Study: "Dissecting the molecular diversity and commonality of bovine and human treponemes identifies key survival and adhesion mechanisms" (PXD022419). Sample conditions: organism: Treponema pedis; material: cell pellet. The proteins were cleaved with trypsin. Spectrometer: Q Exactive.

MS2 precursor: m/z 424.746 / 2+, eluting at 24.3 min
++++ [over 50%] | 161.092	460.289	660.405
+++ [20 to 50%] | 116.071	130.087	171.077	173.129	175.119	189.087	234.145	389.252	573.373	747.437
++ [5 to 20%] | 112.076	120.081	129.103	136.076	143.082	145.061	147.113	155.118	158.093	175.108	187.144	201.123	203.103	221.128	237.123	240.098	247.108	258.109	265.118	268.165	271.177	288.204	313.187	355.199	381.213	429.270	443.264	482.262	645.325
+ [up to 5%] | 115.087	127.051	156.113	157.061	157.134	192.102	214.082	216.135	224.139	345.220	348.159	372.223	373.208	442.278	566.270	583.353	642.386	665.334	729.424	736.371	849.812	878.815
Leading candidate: TSSIATIR, probability 99%
Mods: none
Molecular formula: C35H65N11O13
Monoisotopic mass: 847.4763 Da
Intensity explained: 55%
Protein match: Antigen p83/100 (TPE_2735, S5ZR96)
Protein positions: 436-443
Observed mass: 847.477 Da
Residues whose order the peaks leave open: none
Peak identities: {"460.289": "y4", "660.405": "y6", "161.092": "a2", "573.373": "y5", "175.119": "y1", "173.129": "internal-SI-28", "747.437": "y7", "389.252": "y3", "189.087": "b2", "171.077": "b2-18", "258.109": "b3-18", "271.177": "y2-17", "201.123": "internal-SI", "443.264": "y4-17", "158.093": "y1-17", "288.204": "y2", "442.278": "y4-18", "372.223": "y3-17", "373.208": "internal-SIAT", "729.424": "y7-18"}